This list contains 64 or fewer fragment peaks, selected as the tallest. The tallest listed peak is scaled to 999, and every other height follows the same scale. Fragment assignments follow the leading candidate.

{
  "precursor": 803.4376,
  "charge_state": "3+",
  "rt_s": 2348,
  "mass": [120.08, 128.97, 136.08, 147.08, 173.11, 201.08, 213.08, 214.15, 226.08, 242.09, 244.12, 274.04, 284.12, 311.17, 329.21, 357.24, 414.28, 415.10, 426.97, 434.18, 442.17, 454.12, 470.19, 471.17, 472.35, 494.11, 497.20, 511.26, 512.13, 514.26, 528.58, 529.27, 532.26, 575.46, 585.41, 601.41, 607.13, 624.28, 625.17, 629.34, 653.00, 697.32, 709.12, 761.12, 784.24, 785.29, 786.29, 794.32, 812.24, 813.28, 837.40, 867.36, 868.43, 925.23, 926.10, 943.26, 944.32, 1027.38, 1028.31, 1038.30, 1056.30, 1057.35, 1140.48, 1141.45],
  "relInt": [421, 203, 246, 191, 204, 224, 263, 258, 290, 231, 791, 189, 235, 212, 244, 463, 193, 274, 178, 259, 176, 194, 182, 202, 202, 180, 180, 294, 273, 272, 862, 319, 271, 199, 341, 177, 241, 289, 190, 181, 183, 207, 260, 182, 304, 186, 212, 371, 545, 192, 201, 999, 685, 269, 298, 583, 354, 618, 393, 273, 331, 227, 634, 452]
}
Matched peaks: 867.36 = y(8), 244.12 = y(2), 868.43 = y(8) 13C, 1140.48 = y(10), 1027.38 = y(9), 943.26 = b(9), 812.24 = b(8), 357.24 = y(3), 1141.45 = y(10) 13C, 1028.31 = y(9) 13C, 794.32 = b(8)-H2O, 944.32 = b(9) 13C, 585.41 = b(11)^2, 1056.30 = b(10), 529.27 = b(5), 226.08 = y(2)-H2O, 1038.30 = b(10)-H2O, 514.26 = y(9)^2, 925.23 = b(9)-H2O, 434.18 = y(8)^2, 242.09 = b(2), 1057.35 = b(10) 13C, 697.32 = b(7), 128.97 = y(1)-H2O, 813.28 = b(8) 13C, 147.08 = y(1), 470.19 = y(4)
Best match: QIDATPADMLLVIC[Carbamidomethyl]PNVSILPK, 0.99
Modified residues: carbamidomethylation on C14 | Elemental formula: C107H182N26O32S2 | Cleavages seen: 14 of 21 | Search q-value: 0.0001 | Protein: LD40944p (anon-WO0140519.201, Q7K4G8) | Species: Drosophila melanogaster | Measured neutral mass: 2407.291 Da | Stretches of unproven order: Q1-I2, D3-T5, P6-A7, P15-S18

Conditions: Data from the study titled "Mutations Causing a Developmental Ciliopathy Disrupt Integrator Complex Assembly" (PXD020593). The study covers Drosophila melanogaster and Homo sapiens. Recorded for this sample: strain: S2. Proteolysis was carried out with trypsin. The peptides were measured on Orbitrap Fusion. Fragment tolerance: 0.5 m/z.